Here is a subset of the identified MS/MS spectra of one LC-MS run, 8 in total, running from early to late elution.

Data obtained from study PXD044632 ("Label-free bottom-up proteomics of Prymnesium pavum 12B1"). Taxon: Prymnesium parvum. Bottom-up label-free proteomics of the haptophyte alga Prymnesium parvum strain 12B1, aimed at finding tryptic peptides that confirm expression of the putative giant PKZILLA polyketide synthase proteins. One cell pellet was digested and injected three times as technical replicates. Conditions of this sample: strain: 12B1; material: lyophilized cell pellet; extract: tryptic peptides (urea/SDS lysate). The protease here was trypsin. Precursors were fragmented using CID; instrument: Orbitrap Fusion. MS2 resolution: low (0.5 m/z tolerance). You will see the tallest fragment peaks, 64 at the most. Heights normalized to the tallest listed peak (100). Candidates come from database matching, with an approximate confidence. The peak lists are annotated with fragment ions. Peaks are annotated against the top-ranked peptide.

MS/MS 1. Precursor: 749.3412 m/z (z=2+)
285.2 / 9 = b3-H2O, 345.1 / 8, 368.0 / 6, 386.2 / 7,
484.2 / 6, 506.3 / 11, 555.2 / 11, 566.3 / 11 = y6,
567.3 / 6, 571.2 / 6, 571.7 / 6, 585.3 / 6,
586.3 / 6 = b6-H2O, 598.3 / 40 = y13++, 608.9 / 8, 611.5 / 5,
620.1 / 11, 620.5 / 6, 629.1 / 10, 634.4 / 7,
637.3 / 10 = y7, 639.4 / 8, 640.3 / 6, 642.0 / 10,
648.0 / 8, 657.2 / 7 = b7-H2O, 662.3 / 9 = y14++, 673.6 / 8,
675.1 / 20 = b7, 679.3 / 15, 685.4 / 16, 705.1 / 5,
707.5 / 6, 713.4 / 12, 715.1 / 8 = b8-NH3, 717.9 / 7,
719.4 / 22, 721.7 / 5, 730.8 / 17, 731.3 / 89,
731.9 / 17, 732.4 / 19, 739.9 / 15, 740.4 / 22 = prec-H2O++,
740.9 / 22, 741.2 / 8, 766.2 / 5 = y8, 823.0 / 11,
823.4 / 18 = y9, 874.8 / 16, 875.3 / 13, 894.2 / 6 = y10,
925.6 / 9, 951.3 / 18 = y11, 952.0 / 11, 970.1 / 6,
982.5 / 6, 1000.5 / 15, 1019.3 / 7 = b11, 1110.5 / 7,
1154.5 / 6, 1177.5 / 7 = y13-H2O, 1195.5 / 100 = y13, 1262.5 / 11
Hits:
  SSQPFGAGEASSSGTK, confident, 99%
Precursor neutral mass: 1496.668 Da

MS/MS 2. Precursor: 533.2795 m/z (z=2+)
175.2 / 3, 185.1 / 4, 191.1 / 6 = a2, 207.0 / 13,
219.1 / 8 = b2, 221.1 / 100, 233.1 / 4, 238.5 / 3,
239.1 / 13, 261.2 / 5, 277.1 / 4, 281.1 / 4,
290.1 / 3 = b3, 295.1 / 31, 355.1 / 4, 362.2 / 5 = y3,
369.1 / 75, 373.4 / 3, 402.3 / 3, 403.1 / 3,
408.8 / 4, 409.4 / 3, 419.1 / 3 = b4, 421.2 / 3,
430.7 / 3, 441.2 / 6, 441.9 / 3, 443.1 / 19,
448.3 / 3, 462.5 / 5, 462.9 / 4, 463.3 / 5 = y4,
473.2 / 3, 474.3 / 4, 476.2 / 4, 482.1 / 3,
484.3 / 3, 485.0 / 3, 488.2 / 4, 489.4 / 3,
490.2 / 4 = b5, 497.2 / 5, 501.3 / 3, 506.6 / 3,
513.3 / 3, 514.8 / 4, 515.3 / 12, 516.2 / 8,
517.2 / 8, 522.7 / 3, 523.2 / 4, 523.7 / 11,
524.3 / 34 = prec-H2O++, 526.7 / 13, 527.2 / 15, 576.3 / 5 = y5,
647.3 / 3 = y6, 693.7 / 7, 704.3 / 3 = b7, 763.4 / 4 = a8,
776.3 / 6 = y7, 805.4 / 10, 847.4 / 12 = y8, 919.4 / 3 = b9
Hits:
  FAAEALTSQK, fairly confident, 90%
Precursor neutral mass: 1064.544 Da

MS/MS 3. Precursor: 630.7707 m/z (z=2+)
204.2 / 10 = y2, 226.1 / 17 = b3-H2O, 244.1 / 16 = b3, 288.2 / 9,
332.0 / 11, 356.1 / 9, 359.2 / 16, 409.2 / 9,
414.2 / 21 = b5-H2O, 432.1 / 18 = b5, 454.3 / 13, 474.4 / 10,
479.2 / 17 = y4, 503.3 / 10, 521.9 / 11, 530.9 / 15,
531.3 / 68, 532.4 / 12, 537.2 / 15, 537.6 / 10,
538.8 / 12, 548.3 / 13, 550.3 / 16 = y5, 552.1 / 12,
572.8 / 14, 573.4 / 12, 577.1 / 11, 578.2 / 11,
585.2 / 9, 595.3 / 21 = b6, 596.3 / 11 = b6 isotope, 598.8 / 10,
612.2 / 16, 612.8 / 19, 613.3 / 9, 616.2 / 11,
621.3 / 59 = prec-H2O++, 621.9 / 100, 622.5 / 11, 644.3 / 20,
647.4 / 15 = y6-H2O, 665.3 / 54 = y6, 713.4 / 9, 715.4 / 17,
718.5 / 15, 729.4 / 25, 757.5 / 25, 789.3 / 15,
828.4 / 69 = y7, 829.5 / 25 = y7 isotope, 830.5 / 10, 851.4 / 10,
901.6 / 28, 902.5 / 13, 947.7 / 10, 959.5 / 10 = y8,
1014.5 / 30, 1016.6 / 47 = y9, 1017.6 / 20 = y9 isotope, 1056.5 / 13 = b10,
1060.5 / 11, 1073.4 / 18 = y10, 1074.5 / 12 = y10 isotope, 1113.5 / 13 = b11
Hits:
  GEGGMYDAFQGK isolated at M+1, fairly confident, 90%
  M[Oxidation]VYDALNMC[Carbamidomethyl]K, doubtful, 5%
The evidence is split between these peptides.
Precursor neutral mass: 1259.527 Da (M+1 peak)

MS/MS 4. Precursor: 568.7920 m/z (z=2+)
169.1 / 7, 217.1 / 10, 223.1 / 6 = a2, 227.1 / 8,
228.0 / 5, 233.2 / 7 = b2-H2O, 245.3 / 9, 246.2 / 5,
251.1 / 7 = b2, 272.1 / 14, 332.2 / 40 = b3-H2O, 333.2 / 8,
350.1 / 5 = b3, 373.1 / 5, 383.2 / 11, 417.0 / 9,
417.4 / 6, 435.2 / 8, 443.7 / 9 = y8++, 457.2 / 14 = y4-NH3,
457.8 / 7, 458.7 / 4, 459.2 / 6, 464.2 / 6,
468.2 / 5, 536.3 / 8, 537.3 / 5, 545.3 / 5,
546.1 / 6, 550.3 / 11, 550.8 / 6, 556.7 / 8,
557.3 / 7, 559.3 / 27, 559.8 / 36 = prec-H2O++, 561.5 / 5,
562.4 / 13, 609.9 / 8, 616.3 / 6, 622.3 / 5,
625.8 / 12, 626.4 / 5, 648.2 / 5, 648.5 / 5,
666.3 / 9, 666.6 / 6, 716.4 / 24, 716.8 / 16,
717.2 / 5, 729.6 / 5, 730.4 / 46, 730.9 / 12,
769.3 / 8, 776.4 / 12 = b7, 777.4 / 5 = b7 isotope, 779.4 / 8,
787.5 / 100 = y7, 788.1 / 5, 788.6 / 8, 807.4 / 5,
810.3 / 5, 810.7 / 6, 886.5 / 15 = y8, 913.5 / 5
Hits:
  YSVPTDLDVK, fairly confident, 90%
Precursor neutral mass: 1135.569 Da

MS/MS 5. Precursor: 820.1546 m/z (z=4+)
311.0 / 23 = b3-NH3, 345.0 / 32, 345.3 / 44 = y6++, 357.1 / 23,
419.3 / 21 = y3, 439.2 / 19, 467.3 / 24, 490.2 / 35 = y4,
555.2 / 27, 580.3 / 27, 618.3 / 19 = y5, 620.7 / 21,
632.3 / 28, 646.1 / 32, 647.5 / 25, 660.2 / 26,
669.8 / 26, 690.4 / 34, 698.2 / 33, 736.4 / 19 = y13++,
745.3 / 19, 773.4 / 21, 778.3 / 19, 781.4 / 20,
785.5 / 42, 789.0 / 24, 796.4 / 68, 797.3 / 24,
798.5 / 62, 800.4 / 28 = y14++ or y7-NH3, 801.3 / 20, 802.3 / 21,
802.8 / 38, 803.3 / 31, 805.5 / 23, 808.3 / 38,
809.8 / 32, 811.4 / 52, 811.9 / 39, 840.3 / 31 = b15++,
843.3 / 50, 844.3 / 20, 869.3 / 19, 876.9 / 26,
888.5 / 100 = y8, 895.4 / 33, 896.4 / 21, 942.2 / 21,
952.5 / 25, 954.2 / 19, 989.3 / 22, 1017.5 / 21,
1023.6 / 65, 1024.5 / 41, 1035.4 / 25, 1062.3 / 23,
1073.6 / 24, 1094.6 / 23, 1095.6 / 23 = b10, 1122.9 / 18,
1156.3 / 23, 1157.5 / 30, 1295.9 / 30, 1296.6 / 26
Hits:
  QAQLAQQQQAQQQQAQQQQAQAQAQAMLR, fairly confident, 90%
Precursor neutral mass: 3276.589 Da

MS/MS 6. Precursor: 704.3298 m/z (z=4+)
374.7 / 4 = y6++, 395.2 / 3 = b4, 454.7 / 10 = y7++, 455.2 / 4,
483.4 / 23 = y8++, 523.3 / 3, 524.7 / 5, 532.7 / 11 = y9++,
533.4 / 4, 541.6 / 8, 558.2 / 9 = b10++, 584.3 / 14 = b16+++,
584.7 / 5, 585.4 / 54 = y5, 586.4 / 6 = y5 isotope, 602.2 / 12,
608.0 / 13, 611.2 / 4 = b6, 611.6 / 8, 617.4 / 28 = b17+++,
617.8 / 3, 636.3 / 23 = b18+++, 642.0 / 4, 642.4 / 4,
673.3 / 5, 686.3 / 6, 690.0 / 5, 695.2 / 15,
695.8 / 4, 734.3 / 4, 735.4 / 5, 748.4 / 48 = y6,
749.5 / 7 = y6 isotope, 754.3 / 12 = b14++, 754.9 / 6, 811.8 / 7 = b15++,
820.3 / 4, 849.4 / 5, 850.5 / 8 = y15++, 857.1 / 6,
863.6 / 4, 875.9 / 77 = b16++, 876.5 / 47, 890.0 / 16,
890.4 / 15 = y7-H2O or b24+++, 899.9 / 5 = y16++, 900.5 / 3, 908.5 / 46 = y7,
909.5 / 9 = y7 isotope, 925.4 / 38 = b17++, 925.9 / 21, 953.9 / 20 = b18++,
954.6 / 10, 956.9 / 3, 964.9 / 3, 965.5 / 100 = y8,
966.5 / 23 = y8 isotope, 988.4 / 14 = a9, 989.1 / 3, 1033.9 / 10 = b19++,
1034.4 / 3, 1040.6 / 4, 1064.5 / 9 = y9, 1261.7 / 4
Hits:
  AHDASEYQNVIHAADQVGC[Carbamidomethyl]YPELVK, confident, 99%
Precursor neutral mass: 2813.290 Da

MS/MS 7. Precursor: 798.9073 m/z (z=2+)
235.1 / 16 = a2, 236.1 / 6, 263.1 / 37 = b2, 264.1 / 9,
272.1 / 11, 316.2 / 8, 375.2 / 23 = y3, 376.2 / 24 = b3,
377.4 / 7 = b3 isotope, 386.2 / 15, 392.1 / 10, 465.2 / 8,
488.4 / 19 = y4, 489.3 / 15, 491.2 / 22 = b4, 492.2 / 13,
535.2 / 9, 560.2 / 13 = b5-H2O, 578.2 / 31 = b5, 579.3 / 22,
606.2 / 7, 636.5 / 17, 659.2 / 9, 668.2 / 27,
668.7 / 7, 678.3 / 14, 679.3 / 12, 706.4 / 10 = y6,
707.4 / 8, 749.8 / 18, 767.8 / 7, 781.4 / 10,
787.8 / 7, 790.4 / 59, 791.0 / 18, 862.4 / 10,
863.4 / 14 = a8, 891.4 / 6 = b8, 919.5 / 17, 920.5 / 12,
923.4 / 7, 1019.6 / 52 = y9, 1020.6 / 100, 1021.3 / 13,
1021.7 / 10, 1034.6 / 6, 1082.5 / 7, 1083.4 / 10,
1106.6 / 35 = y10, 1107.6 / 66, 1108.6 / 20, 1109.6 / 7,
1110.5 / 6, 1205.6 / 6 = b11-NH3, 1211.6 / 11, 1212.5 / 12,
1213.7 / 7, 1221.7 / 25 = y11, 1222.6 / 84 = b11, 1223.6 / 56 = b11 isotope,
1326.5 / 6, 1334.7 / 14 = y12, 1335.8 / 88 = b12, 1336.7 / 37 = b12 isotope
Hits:
  VYLDSPSEAFILDK, confident, 99%
Precursor neutral mass: 1595.800 Da

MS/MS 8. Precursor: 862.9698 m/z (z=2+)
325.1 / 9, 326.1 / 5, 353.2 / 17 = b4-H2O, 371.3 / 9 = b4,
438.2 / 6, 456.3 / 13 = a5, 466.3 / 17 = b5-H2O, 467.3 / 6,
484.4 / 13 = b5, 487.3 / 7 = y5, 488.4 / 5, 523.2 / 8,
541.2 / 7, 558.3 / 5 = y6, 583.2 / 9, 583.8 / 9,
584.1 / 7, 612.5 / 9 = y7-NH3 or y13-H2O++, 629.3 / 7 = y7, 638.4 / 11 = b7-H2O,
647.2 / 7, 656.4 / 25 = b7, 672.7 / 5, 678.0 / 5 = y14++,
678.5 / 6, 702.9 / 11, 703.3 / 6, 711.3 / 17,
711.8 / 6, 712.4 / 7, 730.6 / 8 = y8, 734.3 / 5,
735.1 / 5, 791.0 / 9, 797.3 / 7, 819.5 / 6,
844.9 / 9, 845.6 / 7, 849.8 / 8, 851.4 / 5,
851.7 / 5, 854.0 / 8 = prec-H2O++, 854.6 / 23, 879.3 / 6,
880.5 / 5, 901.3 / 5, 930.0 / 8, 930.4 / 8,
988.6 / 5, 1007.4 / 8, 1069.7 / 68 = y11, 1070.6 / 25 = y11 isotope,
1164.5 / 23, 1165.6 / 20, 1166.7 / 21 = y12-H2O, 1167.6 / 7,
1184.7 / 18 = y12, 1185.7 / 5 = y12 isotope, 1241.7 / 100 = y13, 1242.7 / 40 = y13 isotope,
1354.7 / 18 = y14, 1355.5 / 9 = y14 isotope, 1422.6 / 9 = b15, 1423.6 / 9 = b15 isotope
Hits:
  EGALLGDPIETAALAGVK, confident, 99%
Precursor neutral mass: 1723.925 Da